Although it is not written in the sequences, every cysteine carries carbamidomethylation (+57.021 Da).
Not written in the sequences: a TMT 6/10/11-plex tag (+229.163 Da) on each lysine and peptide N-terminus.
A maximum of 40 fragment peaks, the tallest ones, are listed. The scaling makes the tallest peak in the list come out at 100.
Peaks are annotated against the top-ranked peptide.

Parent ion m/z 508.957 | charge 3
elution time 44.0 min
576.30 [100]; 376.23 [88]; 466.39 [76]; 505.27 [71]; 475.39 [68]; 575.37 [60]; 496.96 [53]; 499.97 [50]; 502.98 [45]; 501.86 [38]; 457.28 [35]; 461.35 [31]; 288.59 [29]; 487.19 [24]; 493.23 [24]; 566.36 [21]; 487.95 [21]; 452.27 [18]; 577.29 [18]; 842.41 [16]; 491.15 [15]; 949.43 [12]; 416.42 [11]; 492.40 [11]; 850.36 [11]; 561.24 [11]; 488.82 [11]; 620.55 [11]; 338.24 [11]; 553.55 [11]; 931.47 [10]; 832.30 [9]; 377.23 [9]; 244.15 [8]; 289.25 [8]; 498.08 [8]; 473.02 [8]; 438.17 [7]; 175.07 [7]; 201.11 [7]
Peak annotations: {"376.23": "y1 +K", "576.30": "y3 +SL", "949.43": "b7", "475.39": "b7²⁺", "931.47": "b7-H2O", "466.39": "b7-H2O²⁺", "566.36": "b9-H2O²⁺", "575.37": "b9²⁺ or b3", "502.98": "precursor-H2O³⁺", "377.23": "y1 isotope", "577.29": "y3 isotope"}
Top candidate: EESSSISSLK (35%); or anything else (65%)
Neutral mass: 1523.849 Da

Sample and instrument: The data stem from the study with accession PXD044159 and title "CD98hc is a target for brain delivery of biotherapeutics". Sample from Homo sapiens. The study engineers an Fc-based transport vehicle binding CD98hc (SLC3A2) to carry antibodies across the blood-brain barrier, and characterises its kinetics and biodistribution in knock-in mice and cynomolgus monkeys. These runs are TMT-multiplexed proteomics of isolated brain vessels (capillaries), likely used to profile membrane transporter targets such as CD98hc at the blood-brain barrier. The runs are two TMT sets, each split into 8 high-pH fractions. Digestion of the proteins employed trypsin. Mass spectrometer Orbitrap Fusion, fragmentation CID. MS2 resolution: low (0.5 m/z tolerance).